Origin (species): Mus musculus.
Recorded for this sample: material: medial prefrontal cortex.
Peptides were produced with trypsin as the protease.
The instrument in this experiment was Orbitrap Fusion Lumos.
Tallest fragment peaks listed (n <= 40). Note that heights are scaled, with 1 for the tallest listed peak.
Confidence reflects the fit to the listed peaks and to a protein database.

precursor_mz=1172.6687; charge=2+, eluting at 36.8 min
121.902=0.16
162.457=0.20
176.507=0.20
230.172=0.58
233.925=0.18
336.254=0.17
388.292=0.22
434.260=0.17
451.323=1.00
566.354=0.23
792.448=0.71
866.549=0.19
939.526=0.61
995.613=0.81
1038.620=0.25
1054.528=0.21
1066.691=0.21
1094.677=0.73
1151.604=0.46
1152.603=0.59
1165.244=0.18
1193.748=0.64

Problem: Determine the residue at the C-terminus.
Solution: Lysine (K)

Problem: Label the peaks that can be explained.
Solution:
m/z 451.323: y1 +K(+304.21)
m/z 566.354: y2 +D
m/z 792.448: y4 +PE
m/z 939.526: y5 +F
m/z 1054.528: y6 +D
m/z 1151.604: y7 +P
m/z 434.260: b1 +(+304.21)-E
m/z 866.549: b2 +K(+304.21)
m/z 995.613: b3 +E
m/z 1094.677: b4 +V
m/z 1193.748: b5 +V
m/z 1152.603: y7 M+1

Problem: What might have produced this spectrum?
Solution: (+304.21)-EK(+304.21)EVVPDFPEDK(+304.21), probability 0.99

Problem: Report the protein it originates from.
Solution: Microtubule-associated protein 1A (Map1a, Q9QYR6), residues 591 to 602.

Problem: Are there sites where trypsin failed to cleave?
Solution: Yes, 1: after K2.

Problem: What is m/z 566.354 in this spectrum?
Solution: The peak at m/z 566.354 is the ion y2, which here means the last 2 residues (DK), charge 1+.

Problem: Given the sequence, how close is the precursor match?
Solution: The deviation from the calculated m/z of 1172.6645 is +3.6 ppm.